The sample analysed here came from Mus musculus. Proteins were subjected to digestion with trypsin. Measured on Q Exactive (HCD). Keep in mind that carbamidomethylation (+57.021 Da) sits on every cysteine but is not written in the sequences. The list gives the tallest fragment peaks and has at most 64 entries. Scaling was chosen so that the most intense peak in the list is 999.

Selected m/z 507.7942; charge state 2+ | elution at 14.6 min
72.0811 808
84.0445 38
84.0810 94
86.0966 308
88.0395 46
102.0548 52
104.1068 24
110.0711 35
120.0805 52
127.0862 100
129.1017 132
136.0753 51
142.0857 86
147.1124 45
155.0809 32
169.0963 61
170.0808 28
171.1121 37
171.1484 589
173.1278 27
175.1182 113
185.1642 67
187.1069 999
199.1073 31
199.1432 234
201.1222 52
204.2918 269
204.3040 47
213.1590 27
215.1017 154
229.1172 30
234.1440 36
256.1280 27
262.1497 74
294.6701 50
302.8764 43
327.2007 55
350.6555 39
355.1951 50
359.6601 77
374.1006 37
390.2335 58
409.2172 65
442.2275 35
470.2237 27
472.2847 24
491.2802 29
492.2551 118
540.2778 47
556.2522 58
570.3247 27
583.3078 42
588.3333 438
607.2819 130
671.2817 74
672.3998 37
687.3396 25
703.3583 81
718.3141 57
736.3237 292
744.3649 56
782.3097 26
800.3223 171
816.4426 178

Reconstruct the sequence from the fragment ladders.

The precursor's neutral mass is 1013.574 Da, given m/z 507.7942 and charge 2+.

From a start of water plus a proton (19.018), the y ions read from the C-terminal end:
y1 147.1124: +128.0946 = K
y2 234.1440: +87.0316 = S
y? 390.2335: +156.0895 = possibly R, or G + V
y? 491.2802: +101.0467 = T
y? 588.3333: +97.0531 = P
y? 703.3583: +115.0250 = D
y? 816.4426: +113.0843 = L/I
Intact peptide (MH+) less the final y ion: 198.14 = maybe V + V

These singly charged ions give only part of the sequence: <gap 198.14>LDPT<gap 156.0895>SK. Any L could be I.

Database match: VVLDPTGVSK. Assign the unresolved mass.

198.14: VV, 198.137 by calculation
156.0895: GV, 156.090 by calculation
Peptide mass: 1013.576 Da (calculated).

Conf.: 0.99
Annotation: 72.0811: Imm-V, 84.0810: Imm-K-NH3, 86.0966: Imm-L/I, 88.0395: Imm-D, 129.1017: y1-H2O, 147.1124: y1, 171.1484: a2, 199.1432: b2, 234.1440: y2, 256.1280: internal PTG, 294.6701: y6++, 355.1951: internal PTGV, 390.2335: y4, 442.2275: internal PTGVS, 491.2802: y5, 570.3247: y6-H2O, 588.3333: y6, 703.3583: y7, 816.4426: y8